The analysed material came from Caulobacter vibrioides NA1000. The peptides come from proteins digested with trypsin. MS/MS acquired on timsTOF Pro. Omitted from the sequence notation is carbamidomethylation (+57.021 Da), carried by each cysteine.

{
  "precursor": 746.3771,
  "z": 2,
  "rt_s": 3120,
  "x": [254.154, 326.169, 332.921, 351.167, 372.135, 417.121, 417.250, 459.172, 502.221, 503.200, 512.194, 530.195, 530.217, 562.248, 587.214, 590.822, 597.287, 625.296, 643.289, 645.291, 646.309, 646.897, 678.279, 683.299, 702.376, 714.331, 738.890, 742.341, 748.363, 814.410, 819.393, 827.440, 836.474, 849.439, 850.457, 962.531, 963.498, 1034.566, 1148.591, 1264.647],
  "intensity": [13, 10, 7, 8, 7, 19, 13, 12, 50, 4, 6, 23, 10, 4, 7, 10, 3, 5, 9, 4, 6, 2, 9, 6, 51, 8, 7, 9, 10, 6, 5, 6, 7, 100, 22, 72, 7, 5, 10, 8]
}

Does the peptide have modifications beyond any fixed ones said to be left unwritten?
No modifications to list.

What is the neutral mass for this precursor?
1490.740 Da, from (m/z − 1.00728) × 2.

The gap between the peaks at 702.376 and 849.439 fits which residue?
The step is 147.063; phenylalanine (F) has residue mass 147.068 and matches it.

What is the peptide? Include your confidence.
- DLDDAIFGIDEIR (90%)

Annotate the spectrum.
[(417.250, "y3"), (459.172, "b4"), (512.194, "b5-H2O"), (530.217, "b5"), (643.289, "b6"), (702.376, "y6"), (849.439, "y7"), (962.531, "y8"), (1148.591, "y10")]

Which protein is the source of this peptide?
Large ribosomal subunit protein uL4 (rplD, B8H4D5), residues 17 to 29.

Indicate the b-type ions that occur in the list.
b4, b5 and b6.

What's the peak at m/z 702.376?
The signal at m/z 702.376 is annotated y6: the last 6 residues (GIDEIR), charge 1+.